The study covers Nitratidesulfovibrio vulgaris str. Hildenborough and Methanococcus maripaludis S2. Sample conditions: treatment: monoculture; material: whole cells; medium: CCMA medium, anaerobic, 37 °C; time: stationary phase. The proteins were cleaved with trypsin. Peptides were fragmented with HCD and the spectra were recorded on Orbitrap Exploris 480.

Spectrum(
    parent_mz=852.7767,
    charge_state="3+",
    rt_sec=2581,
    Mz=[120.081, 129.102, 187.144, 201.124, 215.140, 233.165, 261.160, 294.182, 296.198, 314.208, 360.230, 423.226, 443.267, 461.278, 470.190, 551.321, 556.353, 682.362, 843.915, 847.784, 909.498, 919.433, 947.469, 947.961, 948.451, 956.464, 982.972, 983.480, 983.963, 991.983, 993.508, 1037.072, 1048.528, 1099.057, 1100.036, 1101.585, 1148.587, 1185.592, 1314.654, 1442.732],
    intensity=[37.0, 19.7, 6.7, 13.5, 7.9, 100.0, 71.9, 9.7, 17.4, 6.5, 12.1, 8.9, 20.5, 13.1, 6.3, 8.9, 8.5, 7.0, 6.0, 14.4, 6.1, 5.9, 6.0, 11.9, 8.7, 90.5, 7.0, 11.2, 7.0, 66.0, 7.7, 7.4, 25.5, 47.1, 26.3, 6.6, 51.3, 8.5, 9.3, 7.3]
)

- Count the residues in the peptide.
  Peptide length = 21 residues.

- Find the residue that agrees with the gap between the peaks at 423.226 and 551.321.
  Here the gap is 128.095, a match for lysine (K) with its residue mass of 128.095.

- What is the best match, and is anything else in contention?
  1. FIVTIAPENEKEFENLMKEFK: 0.99

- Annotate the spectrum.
  120.08 immonium F, 129.10 y1-H2O, 187.14 internal-TI-CO, 201.12 internal-VT, 215.14 internal-TI, 233.17 a2, 261.16 b2, 294.18 y2, 296.20 internal-IVT-H2O, 314.21 internal-IVT, 360.23 b3, 423.23 y3, 443.27 b4-H2O, 461.28 b4, 470.19 internal-PENE, 551.32 y4, 556.35 b5-H2O, 682.36 y5, 909.50 y7, 947.47 y15-H2O++, 947.96 y15-NH3++, 956.46 y15++, 982.97 y16-H2O++, 983.48 y16-NH3++, 991.98 y16++, 1048.53 y17++, 1099.06 y18++, 1148.59 y19++, 1185.59 y9, 1314.65 y10, 1442.73 y11

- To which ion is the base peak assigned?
  The ion a2 accounts for m/z 233.165: the first 2 residues (FI), charge 1+, minus CO.

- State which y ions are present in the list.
  y2, y3, y4, y5, y7, y9, y10, y11, y15, y16, y17, y18 and y19.

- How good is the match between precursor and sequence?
  The theoretical m/z is 852.7733, which gives an error of +4.0 ppm.

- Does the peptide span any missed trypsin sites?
  Missed cleavage count: 2; located after K11 and K18.